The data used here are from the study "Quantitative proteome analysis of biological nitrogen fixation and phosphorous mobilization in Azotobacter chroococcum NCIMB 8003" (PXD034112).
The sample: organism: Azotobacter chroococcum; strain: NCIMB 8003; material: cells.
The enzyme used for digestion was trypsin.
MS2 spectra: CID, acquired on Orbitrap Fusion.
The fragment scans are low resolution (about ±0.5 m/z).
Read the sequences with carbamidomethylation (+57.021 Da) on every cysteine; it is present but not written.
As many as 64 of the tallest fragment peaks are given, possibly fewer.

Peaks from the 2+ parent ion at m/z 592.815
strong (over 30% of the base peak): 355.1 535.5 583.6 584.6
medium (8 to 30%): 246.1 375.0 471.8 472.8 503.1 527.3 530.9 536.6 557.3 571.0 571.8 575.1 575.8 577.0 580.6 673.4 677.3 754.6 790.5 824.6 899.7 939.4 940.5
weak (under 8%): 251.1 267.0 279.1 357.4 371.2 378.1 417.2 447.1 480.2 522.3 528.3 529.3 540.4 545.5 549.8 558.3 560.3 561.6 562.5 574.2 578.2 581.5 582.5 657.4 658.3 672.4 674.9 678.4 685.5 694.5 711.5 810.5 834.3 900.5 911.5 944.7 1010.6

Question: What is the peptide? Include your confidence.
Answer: DYVIYREAR 0.99

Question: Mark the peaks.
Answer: 246.1: y2+ | 251.1: a2+ | 279.1: b2+ | 375.0: y3+ | 378.1: b3+ | 535.5: y8++ | 583.6: parent-H2O++ | 677.3: y5-NH3+ | 678.4: y5-NH3+ iso1 | 810.5: b6+ | 911.5: a7+ | 939.4: b7+ | 940.5: b7+ iso1 | 1010.6: b8+

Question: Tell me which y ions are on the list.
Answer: y2, y3 and y8.

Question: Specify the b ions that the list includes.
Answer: b2, b3, b6, b7 and b8.

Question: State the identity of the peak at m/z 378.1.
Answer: The peak at m/z 378.1 is b3+: the first 3 residues (DYV), charge 1+.